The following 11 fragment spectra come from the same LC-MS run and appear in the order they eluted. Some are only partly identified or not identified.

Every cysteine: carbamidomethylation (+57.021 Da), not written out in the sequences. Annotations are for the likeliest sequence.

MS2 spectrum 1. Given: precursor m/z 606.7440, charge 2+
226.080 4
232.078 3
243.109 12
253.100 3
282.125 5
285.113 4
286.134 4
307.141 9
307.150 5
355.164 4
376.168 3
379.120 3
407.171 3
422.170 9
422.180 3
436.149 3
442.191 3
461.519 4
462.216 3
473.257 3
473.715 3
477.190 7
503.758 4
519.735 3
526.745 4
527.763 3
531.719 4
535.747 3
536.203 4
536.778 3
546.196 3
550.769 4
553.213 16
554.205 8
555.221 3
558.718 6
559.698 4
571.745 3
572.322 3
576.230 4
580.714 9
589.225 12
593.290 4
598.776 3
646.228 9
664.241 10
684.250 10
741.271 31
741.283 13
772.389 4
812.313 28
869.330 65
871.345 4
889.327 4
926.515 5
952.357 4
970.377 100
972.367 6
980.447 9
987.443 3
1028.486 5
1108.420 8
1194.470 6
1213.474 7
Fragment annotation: 226.080 -> b2-NH3, 243.109 -> b2, 307.141 -> y2, 422.170 -> y3, 553.213 -> y4, 684.250 -> y5, 741.271 -> y6, 812.313 -> y7, 869.330 -> y8, 970.377 -> y9
Proposed peptides:
1. NQTGAGMMDCK | 99%
Molecular formula: C45H77N15O18S3
Matched intensity: 52%

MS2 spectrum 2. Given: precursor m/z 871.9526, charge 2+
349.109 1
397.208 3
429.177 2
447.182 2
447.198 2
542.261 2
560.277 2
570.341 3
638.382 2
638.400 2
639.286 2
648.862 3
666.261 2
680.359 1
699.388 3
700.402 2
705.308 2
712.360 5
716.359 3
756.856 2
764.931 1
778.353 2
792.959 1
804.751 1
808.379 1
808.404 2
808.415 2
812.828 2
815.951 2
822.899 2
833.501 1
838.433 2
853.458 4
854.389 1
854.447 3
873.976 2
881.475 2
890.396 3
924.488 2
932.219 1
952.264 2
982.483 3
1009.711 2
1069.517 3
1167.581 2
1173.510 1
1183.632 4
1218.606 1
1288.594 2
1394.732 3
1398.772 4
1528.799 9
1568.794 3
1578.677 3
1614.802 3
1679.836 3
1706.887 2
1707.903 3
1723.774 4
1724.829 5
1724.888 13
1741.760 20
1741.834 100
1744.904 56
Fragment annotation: 397.208 -> y3, 429.177 -> b4-H2O, 447.198 -> b4, 542.261 -> b5-H2O, 560.277 -> b5, 638.382 -> y5, 648.862 -> y11²⁺, 699.388 -> y12²⁺, 881.475 -> y7, 1183.632 -> y10, 1218.606 -> b11, 1528.799 -> y13
Proposed peptides:
1. DVMTISSKENLKSYK | 90%
Molecular formula: C75H127N19O26S
Matched intensity: 11%

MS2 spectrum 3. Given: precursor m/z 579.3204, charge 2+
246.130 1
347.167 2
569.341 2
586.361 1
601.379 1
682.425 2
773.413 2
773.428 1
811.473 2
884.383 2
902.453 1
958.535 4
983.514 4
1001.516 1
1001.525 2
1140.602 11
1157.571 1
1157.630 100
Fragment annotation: 347.167 -> y3, 569.341 -> b5, 682.425 -> b6, 773.413 -> y7, 811.473 -> b7, 902.453 -> y8, 983.514 -> b9, 1001.525 -> y9, 1157.630 -> precursor
Proposed peptides:
1. RVELALEGDR | 90%
Molecular formula: C48H84N16O17
Matched intensity: 82%

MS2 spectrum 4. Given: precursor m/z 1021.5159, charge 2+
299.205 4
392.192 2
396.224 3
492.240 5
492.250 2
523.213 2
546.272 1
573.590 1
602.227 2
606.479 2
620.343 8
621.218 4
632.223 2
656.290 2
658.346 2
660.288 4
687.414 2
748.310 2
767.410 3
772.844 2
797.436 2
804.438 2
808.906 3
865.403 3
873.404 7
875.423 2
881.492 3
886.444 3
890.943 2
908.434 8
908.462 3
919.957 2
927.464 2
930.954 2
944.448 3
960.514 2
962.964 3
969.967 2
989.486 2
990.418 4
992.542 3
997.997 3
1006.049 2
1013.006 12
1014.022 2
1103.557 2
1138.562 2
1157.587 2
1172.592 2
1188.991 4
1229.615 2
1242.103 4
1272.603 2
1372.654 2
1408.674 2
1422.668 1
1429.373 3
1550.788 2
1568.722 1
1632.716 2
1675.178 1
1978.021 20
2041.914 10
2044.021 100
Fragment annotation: 492.240 -> y5, 620.343 -> y6, 767.410 -> y7, 772.844 -> y14²⁺, 886.444 -> b9, 908.434 -> y17²⁺, 919.957 -> b17²⁺, 1013.006 -> precursor-NH3²⁺, 1138.562 -> y10-H2O, 1372.654 -> y12, 1422.668 -> b13, 1550.788 -> b14
Proposed peptides:
1. IIAISGDTDM[+15.9949]EIFKNSSGK | 90%
Molecular formula: C87H144N22O32S
Matched intensity: 17%

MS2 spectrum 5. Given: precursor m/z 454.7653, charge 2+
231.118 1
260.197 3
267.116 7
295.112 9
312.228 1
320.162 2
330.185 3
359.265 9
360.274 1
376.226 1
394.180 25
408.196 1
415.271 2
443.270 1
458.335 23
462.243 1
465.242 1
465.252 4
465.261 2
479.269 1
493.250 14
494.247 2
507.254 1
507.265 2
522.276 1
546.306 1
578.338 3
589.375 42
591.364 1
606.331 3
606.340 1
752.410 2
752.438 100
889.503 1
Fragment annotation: 231.118 -> internal-MV, 260.197 -> y2, 267.116 -> internal-YM-CO, 295.112 -> internal-YM, 312.228 -> internal-VVI, 320.162 -> b3, 330.185 -> internal-MVV, 359.265 -> y3, 394.180 -> internal-VYM, 443.270 -> internal-MVVI, 458.335 -> y4, 493.250 -> internal-VYMV, 589.375 -> y5, 752.438 -> y6
Proposed peptides:
1. GVYMVVIK | 99%
Molecular formula: C43H73N9O10S
Matched intensity: 88%

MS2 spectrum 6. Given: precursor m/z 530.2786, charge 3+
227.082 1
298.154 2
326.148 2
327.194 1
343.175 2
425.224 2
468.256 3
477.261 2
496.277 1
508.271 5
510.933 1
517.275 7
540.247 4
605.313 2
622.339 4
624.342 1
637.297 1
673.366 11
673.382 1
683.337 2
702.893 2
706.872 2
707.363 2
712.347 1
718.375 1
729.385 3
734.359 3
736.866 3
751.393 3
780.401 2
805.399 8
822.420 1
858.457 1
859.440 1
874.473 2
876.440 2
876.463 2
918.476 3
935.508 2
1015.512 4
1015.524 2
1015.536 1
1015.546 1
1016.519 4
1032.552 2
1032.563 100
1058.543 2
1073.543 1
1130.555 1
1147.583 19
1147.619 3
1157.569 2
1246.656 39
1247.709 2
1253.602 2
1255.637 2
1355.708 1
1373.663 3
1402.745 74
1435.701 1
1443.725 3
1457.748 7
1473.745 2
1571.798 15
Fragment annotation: 343.175 -> b3, 468.256 -> y7²⁺, 477.261 -> y3-NH3, 508.271 -> y8-NH3²⁺, 605.313 -> y4-NH3, 622.339 -> y4, 673.366 -> y11²⁺, 734.359 -> y5-NH3, 751.393 -> y5, 805.399 -> y6-NH3, 822.420 -> y6, 918.476 -> y7-NH3, 935.508 -> y7, 1015.536 -> y8-NH3, 1032.563 -> y8, 1130.555 -> y9-NH3, 1147.583 -> y9, 1246.656 -> y10, 1402.745 -> y12
Proposed peptides:
1. WGVVDPLAEQYRR | 99%
Molecular formula: C72H109N21O20
Matched intensity: 72%

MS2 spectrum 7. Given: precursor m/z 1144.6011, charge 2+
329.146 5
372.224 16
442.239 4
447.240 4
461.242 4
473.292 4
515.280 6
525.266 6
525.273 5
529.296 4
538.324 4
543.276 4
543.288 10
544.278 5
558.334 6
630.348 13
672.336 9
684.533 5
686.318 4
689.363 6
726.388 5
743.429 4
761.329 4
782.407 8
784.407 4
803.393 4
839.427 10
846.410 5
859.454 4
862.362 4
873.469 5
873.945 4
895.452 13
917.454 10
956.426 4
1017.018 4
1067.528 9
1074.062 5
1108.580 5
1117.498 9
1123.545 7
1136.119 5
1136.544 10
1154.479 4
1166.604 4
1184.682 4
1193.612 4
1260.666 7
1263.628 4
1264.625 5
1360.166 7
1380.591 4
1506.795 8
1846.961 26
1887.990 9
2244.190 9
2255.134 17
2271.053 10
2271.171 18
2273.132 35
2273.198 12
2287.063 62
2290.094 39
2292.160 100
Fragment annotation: 329.146 -> b4, 515.280 -> a6, 525.266 -> b6-H2O, 543.276 -> b6, 558.334 -> y5, 782.407 -> b9, 839.427 -> b10, 873.469 -> y17²⁺, 1067.528 -> b12, 1166.604 -> b13, 1506.795 -> y14, 1846.961 -> y18
Proposed peptides:
1. AAEGITPAAGEVVTYNSVLAQAR | 90%
Molecular formula: C99H162N28O34
Matched intensity: 15%

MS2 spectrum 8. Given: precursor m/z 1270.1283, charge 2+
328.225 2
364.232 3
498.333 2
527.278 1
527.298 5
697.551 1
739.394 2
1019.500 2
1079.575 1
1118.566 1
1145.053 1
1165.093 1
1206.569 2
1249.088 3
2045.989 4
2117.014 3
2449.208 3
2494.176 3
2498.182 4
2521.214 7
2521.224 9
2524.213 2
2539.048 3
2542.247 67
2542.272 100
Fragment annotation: 364.232 -> b3, 527.298 -> b4, 1079.575 -> y9, 1145.053 -> y19²⁺, 2045.989 -> b17-NH3
Proposed peptides:
1. HIIYPNPAYDEFFVENIDKSK | 60%
2. other | 40%

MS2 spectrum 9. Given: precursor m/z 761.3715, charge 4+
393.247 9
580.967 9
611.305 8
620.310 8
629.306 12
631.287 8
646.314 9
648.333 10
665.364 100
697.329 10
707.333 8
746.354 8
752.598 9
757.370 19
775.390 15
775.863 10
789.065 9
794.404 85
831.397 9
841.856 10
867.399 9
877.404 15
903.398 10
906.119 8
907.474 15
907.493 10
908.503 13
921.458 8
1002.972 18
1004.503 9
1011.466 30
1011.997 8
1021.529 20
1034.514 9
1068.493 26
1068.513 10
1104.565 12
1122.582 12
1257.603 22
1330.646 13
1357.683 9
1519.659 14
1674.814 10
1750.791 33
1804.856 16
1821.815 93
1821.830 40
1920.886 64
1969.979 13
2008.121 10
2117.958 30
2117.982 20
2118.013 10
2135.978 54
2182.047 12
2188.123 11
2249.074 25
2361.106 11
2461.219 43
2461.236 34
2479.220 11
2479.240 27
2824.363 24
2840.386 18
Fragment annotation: 393.247 -> y3, 648.333 -> y6-NH3, 665.364 -> y6, 775.390 -> y20³⁺, 775.863 -> b13²⁺, 794.404 -> y7, 831.397 -> b22³⁺, 907.493 -> y8, 1002.972 -> b18-NH3²⁺, 1004.503 -> y9-NH3, 1011.466 -> b18²⁺, 1011.997 -> y18-NH3²⁺, 1021.529 -> y9, 1068.493 -> b19²⁺, 1104.565 -> y10-H2O, 1122.582 -> y10, 1750.791 -> b15, 1821.815 -> b16, 1920.886 -> b17, 2117.958 -> b19-H2O, 2135.978 -> b19, 2249.074 -> b20, 2361.106 -> b21-NH3, 2461.219 -> y22-NH3, 2824.363 -> y25-NH3
Proposed peptides:
1. SNESFPGHFVYREEAAVTNLENGTFVK | 90%
Molecular formula: C136H200N36O44
Matched intensity: 60%

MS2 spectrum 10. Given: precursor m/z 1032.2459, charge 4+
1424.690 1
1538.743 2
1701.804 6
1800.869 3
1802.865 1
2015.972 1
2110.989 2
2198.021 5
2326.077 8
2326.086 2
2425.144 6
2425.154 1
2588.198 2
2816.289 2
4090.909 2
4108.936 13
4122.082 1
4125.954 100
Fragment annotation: 1424.690 -> b13, 1538.743 -> b14, 1701.804 -> b15, 1800.869 -> b16, 2015.972 -> b18, 2110.989 -> y18, 2198.021 -> y19, 2326.077 -> y20, 2425.144 -> y21, 2588.198 -> y22, 2816.289 -> y24, 4125.954 -> precursor
Proposed peptides:
1. EGVIRPVGMEQNNNYVQSGTGYYSYYFPTHDIGITR | 60%
2. other | 40%

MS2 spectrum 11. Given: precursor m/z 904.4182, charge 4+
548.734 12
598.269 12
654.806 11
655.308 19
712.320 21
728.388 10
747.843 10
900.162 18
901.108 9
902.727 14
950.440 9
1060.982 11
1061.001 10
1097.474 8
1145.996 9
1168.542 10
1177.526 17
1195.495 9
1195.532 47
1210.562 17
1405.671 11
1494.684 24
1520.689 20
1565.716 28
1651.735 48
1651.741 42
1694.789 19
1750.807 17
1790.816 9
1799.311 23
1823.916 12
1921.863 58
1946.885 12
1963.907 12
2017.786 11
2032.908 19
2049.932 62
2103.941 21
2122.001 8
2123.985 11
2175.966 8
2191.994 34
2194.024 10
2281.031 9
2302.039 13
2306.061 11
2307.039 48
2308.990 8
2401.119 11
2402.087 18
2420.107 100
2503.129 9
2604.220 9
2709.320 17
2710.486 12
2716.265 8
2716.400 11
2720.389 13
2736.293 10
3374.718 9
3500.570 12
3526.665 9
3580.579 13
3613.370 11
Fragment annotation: 548.734 -> b9²⁺, 598.269 -> b10²⁺, 654.806 -> b11²⁺, 712.320 -> b12²⁺, 747.843 -> b13²⁺, 900.162 -> precursor-NH3⁴⁺, 1060.982 -> y20²⁺, 1177.526 -> b10-H2O, 1195.532 -> b10, 1210.562 -> y23²⁺, 1405.671 -> y13, 1494.684 -> b13, 1520.689 -> y14, 1565.716 -> b14, 1651.735 -> y15, 1750.807 -> y16, 1790.816 -> b16-NH3, 1921.863 -> y18, 1946.885 -> b18-NH3, 1963.907 -> b18, 2032.908 -> y19-NH3, 2049.932 -> y19, 2103.941 -> y20-NH3, 2191.994 -> y21, 2307.039 -> y22, 2402.087 -> y23-H2O, 2420.107 -> y23
Proposed peptides:
1. DDLSKFECTVIDAAQNGVMDSSSRPNADDSTLR | 90%
Molecular formula: C146H236N44O59S2
Matched intensity: 62%

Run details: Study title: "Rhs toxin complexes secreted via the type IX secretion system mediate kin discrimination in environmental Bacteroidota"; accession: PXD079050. Organism(s): Chryseobacterium nematophagum. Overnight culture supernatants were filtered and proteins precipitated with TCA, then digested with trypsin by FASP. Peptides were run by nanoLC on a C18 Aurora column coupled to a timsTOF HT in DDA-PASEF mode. Protein cleavage by trypsin. Tandem mass spectra were obtained on timsTOF HT.